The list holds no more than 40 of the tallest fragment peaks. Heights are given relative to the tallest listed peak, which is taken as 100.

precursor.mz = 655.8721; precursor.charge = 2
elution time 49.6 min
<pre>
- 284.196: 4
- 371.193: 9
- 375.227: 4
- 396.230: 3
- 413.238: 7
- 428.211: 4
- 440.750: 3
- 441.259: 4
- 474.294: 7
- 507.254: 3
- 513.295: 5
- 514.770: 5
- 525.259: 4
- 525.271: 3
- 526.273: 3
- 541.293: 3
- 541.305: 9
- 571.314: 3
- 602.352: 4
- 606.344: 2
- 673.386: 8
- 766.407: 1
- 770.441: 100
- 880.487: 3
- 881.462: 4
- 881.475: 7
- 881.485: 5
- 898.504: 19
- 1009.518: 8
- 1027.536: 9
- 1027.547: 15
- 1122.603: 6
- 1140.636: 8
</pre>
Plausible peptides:
1. VALEQPAQVEVK (confidence 99%)
Theoretical neutral mass: 1309.7242 Da; Precursor mass error: +4.2 ppm; Matched intensity: 78%; Bonds covered: 9 of 11; Residues whose order the peaks leave open: E10-K12
Assigned peaks:
* 284.196 = b(3)
* 371.193 = LEQ internal
* 375.227 = y(3)
* 413.238 = b(4)
* 440.750 = y(8)-H2O^2
* 474.294 = y(4)
* 525.271 = PAQVE internal
* 541.293 = b(5)
* 602.352 = y(5)
* 606.344 = y(11)^2
* 673.386 = y(6)
* 770.441 = y(7)
* 880.487 = y(8)-H2O
* 881.475 = y(8)-NH3
* 898.504 = y(8)
* 1009.518 = y(9)-H2O
* 1027.547 = y(9)
* 1122.603 = y(10)-H2O
* 1140.636 = y(10)

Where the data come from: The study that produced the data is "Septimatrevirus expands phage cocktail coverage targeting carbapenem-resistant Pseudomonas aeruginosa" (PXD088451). Proteolytic enzyme: trypsin. The measurements were made on timsTOF HT.